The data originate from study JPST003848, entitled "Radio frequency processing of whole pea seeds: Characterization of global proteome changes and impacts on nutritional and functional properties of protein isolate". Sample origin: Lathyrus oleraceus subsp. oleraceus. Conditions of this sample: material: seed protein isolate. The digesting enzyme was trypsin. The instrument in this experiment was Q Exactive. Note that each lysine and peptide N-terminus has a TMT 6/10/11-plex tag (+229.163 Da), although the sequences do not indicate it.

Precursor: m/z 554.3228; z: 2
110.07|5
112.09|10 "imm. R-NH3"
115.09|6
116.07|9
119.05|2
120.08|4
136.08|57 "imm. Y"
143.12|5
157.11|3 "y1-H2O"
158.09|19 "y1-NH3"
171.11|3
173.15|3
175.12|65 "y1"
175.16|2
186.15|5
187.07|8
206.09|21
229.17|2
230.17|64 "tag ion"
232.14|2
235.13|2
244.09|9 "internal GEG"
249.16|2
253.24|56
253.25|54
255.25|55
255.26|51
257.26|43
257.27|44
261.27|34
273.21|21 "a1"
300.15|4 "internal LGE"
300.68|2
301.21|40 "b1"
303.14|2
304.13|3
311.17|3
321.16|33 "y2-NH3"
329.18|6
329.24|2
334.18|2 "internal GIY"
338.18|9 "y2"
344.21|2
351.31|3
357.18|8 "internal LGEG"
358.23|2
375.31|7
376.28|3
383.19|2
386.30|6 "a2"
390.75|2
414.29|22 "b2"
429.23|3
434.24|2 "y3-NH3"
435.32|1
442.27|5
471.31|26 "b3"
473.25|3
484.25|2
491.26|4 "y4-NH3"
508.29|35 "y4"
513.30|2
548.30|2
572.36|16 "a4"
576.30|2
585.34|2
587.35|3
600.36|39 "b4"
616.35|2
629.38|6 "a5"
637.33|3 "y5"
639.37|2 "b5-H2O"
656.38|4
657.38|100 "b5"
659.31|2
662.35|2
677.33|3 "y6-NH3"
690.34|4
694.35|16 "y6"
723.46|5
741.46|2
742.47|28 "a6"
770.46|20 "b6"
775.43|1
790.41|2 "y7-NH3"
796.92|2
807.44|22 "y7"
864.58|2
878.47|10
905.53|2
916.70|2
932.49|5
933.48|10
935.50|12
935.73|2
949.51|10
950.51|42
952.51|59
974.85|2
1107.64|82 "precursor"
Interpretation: ALGEGIYR
How sure: 99%
Modifications: only the fixed ones
Molecular formula: C47[13C]4H83N12[15N]O14
Precursor error: +2.1 ppm
Intensity explained: 54%
Source protein: Uncharacterized protein (KIW84_058437, A0A9D4X7D9)
Protein positions: 132-139
Taxon: Pisum sativum
Residues the ladder does not order: none